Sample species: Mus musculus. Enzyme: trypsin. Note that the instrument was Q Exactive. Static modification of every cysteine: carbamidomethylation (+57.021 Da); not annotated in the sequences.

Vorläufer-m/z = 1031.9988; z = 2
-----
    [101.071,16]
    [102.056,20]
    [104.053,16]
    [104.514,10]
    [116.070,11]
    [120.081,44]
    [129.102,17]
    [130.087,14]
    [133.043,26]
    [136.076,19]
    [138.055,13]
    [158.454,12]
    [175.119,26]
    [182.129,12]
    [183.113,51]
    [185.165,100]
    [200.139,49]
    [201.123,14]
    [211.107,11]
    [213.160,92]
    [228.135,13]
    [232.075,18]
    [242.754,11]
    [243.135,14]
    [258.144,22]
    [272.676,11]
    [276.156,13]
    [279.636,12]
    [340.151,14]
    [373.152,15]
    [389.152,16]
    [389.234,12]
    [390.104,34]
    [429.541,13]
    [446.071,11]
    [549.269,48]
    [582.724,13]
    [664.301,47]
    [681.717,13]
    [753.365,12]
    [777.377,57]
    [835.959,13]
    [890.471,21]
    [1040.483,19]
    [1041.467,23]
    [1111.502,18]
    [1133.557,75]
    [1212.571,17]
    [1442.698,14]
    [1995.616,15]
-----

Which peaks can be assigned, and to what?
[(185.165, "a2+"), (213.160, "b2+"), (1133.557, "y9+"), (777.377, "y6+"), (183.113, "int. TV-H2O"), (549.269, "y4+"), (664.301, "y5+"), (390.104, "int. CGGD"), (133.043, "C(cam) immonium"), (258.144, "y2-H2O+"), (890.471, "y7+"), (102.056, "E immonium"), (232.075, "int. AC"), (129.102, "y1-H2O+"), (201.123, "int. TV"), (243.135, "int. IE"), (130.087, "y1-NH3+"), (276.156, "y2+"), (753.365, "y13++"), (389.234, "y3+")]

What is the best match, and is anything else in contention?
VLACGGDGTVGWILDCIEK
Probability correct: 0.99

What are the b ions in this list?
b2.

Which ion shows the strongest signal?
You are looking at a2+ at m/z 185.165, which corresponds to the first 2 residues (VL), charge 1+, minus CO.